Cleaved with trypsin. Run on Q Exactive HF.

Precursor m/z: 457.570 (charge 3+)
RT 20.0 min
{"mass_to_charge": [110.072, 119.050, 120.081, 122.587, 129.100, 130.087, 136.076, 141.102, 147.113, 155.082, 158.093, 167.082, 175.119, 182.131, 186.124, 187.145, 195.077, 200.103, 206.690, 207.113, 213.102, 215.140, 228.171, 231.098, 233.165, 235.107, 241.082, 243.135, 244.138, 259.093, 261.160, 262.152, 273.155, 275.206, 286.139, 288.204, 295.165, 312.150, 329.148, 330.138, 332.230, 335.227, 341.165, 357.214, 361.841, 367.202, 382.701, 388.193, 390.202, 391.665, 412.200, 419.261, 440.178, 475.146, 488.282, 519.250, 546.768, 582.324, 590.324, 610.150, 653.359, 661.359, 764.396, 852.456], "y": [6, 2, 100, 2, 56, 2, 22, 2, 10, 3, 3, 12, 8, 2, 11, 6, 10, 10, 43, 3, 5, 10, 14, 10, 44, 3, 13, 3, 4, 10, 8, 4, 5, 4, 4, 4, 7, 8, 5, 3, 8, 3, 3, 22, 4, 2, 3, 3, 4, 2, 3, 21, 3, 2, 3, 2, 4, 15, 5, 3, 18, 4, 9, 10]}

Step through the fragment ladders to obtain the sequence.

For the precursor at m/z 457.570 in charge state 3+, the neutral mass is 1369.688 Da.

y ions: C-terminus first, starting mass water plus a proton (19.018):
y1 147.113: +128.095 = K
y2 275.206: +128.093 = K
y3 332.230: +57.024 = G
y4 419.261: +87.031 = S
y5 582.324: +163.063 = Y
y6 653.359: +71.035 = A
y8 852.456: +199.097 = a gap consistent with A + Q
Difference between MH+ and the last y ion: 518.24 = a gap (residues unknown)

The b-ion series, read from the N-terminus, with a start of 1.007 (one proton):
b2 261.160: +260.153 = a gap consistent with F + L/I
b3 390.202: +129.042 = E
b4 519.250: +129.048 = E

Partial sequence: [260.153]EE[199.097]AYSGKK.

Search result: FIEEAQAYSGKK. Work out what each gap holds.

FI accounts for the 260.153 gap (calc. 260.152).
AQ accounts for the 199.097 gap (calc. 199.096).
Its calculated mass is 1369.688 Da, and the precursor gives 1369.688.

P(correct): 99%
Fragment annotation: {"147.113": "y1", "275.206": "y2", "332.230": "y3", "419.261": "y4", "582.324": "y5", "653.359": "y6", "852.456": "y8", "261.160": "b2", "390.202": "b3", "519.250": "b4", "130.087": "y1-NH3", "764.396": "y7-NH3", "382.701": "y7-NH3++", "546.768": "y10-H2O++", "233.165": "a2", "186.124": "internal GK", "200.103": "internal AQ", "207.113": "internal AY-CO", "215.140": "internal IE-CO", "231.098": "internal EE-CO", "235.107": "internal AY", "241.082": "internal EE-H2O", "243.135": "internal IE", "259.093": "internal EE", "273.155": "internal SGK", "329.148": "internal EAQ", "120.081": "imm F", "136.076": "imm Y"}